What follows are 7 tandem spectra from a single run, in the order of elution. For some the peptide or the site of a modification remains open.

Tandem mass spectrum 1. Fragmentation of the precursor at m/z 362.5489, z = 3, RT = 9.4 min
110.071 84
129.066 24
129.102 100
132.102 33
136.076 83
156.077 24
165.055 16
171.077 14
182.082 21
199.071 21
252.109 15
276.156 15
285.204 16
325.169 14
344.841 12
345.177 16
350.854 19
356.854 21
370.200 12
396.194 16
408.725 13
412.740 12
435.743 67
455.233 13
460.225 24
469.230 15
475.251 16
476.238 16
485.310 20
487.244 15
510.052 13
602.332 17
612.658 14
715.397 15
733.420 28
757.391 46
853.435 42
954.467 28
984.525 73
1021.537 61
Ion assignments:
129.102 → b2 2+
132.102 → y1
485.310 → b4
487.244 → y4-NH3
Proposed sequence: KKEVPERSL
Confidence in the match: less likely, 35%

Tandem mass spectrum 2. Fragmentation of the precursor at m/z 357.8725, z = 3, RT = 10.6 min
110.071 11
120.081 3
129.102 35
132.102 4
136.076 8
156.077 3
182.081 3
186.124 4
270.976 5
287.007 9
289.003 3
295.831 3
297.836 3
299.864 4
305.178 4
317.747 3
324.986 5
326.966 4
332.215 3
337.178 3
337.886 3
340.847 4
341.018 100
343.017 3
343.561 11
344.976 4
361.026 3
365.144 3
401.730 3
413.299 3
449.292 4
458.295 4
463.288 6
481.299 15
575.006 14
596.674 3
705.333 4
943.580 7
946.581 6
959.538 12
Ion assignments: -
Proposed sequence: no confident match

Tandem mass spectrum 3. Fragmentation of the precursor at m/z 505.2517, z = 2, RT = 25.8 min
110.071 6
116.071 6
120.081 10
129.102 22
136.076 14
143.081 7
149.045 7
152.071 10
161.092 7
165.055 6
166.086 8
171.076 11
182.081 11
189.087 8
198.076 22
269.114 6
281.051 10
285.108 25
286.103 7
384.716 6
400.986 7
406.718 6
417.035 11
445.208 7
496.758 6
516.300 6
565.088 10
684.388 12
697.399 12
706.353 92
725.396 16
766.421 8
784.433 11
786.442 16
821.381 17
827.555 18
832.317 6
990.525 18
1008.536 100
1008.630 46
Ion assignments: -
Proposed sequence: no reliable match

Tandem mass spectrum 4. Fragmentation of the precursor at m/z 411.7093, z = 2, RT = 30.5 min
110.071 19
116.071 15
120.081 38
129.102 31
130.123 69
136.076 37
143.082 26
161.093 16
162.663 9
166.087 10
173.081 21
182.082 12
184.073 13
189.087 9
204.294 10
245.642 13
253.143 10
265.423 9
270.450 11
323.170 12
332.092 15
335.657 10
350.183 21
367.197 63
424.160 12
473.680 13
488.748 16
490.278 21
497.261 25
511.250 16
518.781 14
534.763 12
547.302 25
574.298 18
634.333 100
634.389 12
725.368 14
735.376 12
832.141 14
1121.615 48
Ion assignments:
120.081 → imm. F
161.093 → a2
166.087 → y1
189.087 → b2
245.642 → y4 2+
490.278 → y4
547.302 → y5
634.333 → y6
735.376 → y7
Proposed sequence: STSGPRAF
Confidence in the match: highly likely, 95%
Modifications: none; Precursor error: +1.1 ppm

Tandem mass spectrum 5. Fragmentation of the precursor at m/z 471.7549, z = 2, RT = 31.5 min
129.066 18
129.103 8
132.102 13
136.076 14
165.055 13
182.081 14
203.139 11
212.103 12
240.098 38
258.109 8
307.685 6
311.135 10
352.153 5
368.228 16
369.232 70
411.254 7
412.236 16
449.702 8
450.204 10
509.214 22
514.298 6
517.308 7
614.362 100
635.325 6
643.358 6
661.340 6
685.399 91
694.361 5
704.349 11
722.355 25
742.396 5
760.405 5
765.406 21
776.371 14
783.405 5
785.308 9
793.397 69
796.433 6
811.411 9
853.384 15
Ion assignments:
132.102 → y1
203.139 → y2
240.098 → b2-H2O
258.109 → b2
307.685 → y6 2+
311.135 → b3-H2O
517.308 → y5
614.362 → y6
635.325 → b6-H2O
685.399 → y7
722.355 → b7-H2O
793.397 → b8-H2O
796.433 → y8-NH3
811.411 → b8
Proposed sequence: EQAPRASAL
Confidence in the match: highly likely, 95%
Modifications: none; Precursor error: +2.3 ppm

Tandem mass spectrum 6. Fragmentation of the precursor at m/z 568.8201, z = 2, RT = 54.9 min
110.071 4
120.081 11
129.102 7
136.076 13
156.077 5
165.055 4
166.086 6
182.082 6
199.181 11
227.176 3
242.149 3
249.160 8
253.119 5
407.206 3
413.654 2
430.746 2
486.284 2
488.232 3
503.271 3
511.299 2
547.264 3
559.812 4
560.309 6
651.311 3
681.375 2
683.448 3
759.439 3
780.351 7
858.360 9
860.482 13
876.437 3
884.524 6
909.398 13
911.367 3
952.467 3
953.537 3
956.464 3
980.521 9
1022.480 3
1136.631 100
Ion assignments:
120.081 → imm. F
166.086 → y1
253.119 → y2
486.284 → b9 2+
559.812 → parent-H2O 2+
560.309 → parent-NH3 2+
683.448 → b6
884.524 → b8
953.537 → b9-H2O
1136.631 → parent
Proposed sequence: KKVLDVSNSF
Confidence in the match: more likely than not, 80%
Further peaks fit a co-eluting peptide: LLEEDTPRY, charge 2, m/z 568.29; its peaks: y1 182.082, b2 227.176, y5 651.311, y6 780.351, y7 909.398, y8 1022.480

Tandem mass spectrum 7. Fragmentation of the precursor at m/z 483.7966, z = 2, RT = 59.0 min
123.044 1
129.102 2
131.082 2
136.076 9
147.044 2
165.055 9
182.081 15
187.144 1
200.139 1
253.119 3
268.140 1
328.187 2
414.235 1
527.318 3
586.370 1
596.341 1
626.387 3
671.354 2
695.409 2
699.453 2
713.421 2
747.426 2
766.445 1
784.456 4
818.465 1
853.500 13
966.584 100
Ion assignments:
268.140 → b2
586.370 → y5
699.453 → y6
747.426 → b6-NH3
818.465 → b7-NH3
966.584 → parent
Proposed sequence: [Gln->pyro-Glu]-QRIIRNAL
Confidence in the match: more likely than not, 75%
Further peaks fit a co-eluting peptide: AKVDLVSAY, charge 2, m/z 483.27; its peaks: y1 182.081, b2 200.139, y2 253.119, b4 414.235, b5 527.318, b6 626.387, b7 713.421, b8 784.456

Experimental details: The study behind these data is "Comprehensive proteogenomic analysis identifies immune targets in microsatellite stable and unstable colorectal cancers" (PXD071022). organism=Homo sapiens. HLA class I immunopeptidomics of primary colorectal tumours was combined with matched RNA-seq. The aim was to find tumour-associated and aberrantly expressed tumour-specific antigens, and to test whether microsatellite-stable tumours are antigen poor compared with microsatellite-unstable ones. Each tumour gave one immunoprecipitation, injected twice. Frozen tumour tissue was homogenised and lysed in CHAPS. MHC I complexes were immunoprecipitated with W6/32, eluted with acid and peptides desalted on C18 stage tips. Runs used a nanoLC Aurora 25 cm C18 column with a 106 min gradient on an Orbitrap Ascend in DDA mode. Conditions of this sample: material: primary tumor tissue (colon); clinical group: colorectal adenocarcinoma; extract: HLA class I peptides (W6/32 immunoprecipitation). Digestion protocol: none (no protease). Run on Orbitrap Ascend.